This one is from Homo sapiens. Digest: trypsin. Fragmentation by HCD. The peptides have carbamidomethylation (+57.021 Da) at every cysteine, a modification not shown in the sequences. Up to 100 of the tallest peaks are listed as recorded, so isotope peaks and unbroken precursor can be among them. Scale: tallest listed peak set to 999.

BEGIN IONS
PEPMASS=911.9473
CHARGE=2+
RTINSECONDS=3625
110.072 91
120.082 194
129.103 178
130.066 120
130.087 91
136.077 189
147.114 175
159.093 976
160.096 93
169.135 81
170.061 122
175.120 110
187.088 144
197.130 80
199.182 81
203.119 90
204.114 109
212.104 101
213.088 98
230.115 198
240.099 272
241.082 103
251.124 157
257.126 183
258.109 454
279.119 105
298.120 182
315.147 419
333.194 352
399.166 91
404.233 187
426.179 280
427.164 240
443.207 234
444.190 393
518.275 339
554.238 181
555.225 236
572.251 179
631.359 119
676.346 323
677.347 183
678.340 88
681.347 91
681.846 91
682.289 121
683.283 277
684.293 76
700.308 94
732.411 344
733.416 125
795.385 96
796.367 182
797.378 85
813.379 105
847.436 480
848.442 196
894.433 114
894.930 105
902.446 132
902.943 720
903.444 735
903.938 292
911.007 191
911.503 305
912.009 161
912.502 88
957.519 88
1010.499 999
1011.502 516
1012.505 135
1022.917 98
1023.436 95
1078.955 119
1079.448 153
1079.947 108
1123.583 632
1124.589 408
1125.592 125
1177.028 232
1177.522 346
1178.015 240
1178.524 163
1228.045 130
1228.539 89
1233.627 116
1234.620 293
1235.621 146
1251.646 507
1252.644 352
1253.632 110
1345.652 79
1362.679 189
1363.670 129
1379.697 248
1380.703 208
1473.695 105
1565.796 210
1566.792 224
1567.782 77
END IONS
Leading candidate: QQ(deam)WQQLYDTLNAWK (confidence 0.90) or Q(deam)QWQQLYDTLNAWK (confidence 0.10)
The doubt is over which residue is modified.
PTMs: deamidation on Q2
Molecular formula: C84H119N21O25
Bond coverage: 12 of 13
Protein match: Eukaryotic translation initiation factor 3 subunit M (EIF3M, Q7L2H7)
Precursor neutral mass: 1821.880 Da
Order not fixed by the main ion series: Q1-Q2
Fragment ions, taking the likeliest candidate:
129.103 → y(1)-H2O
130.087 → y(1)-NH3
136.077 → imm Y
147.114 → y(1)
159.093 → imm W
160.096 → imm W iso1
230.115 → a(2)
240.099 → b(2)-H2O
241.082 → b(2)-NH3
257.126 → int QQ
258.109 → b(2)
315.147 → int WQ
333.194 → y(2)
404.233 → y(3)
426.179 → b(3)-H2O
427.164 → b(3)-NH3
443.207 → int WQQ
444.190 → b(3)
518.275 → y(4)
554.238 → b(4)-H2O
555.225 → b(4)-NH3
572.251 → b(4)
631.359 → y(5)
681.347 → y(11)-H2O 2+
681.846 → y(11)-H2O 2+ iso1
683.283 → b(5)-NH3
700.308 → b(5)
732.411 → y(6)
733.416 → y(6) iso1
795.385 → b(6)-H2O
796.367 → b(6)-NH3
847.436 → y(7)
848.442 → y(7) iso1
902.943 → prec-H2O 2+
903.444 → prec-H2O 2+ iso1
903.938 → prec-H2O 2+ iso2
1010.499 → y(8)
1011.502 → y(8) iso1
1012.505 → y(8) iso2
1123.583 → y(9)
1124.589 → y(9) iso1
1125.592 → y(9) iso2
1233.627 → y(10)-H2O
1234.620 → y(10)-NH3
1235.621 → y(10)-NH3 iso1
1251.646 → y(10)
1252.644 → y(10) iso1
1362.679 → y(11)-NH3
1379.697 → y(11)
1380.703 → y(11) iso1
1565.796 → y(12)
1566.792 → y(12) iso1